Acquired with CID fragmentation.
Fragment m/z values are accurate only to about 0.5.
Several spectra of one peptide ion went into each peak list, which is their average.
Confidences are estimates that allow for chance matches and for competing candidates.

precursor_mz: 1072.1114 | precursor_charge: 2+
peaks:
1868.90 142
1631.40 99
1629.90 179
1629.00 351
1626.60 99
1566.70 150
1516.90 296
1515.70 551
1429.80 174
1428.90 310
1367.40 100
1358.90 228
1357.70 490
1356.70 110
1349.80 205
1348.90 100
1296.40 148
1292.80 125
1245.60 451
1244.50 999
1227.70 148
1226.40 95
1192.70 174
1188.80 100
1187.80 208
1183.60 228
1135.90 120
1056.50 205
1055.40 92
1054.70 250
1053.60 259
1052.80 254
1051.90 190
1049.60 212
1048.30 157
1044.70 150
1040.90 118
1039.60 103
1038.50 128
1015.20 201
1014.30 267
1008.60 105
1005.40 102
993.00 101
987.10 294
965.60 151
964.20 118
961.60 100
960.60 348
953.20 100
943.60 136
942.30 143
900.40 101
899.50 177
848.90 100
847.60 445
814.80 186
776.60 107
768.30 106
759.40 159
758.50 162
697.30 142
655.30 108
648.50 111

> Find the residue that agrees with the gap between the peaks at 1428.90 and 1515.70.
For a gap of 86.80, the match is serine (S), with residue mass 87.03.

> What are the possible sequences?
- AVSSGILSALGNLLAQMIEKK, almost certain

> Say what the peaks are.
648.50 y5, 776.60 y6, 847.60 y7, 960.60 y8, 1187.80 y10, 1244.50 y11, 1357.70 y12, 1428.90 y13, 1515.70 y14, 1629.00 y15, 987.10 y19 2+, 899.50 b10, 1183.60 b13, 1868.90 b19, 1227.70 y11-NH3, 697.30 b8-H2O, 768.30 b9-H2O, 1053.60 b12-NH3, 1349.80 b15-H2O, 943.60 y18 2+ or y8-NH3, 900.40 b10 isotope, 961.60 y8 isotope, 1188.80 y10 isotope, 1245.60 y11 isotope, 1429.80 y13 isotope, 1629.90 y15 isotope

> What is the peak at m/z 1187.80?
The m/z 1187.80 peak is y10, meaning the last 10 residues (NLLAQMIEKK), charge 1+.

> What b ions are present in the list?
b10, b13 and b19.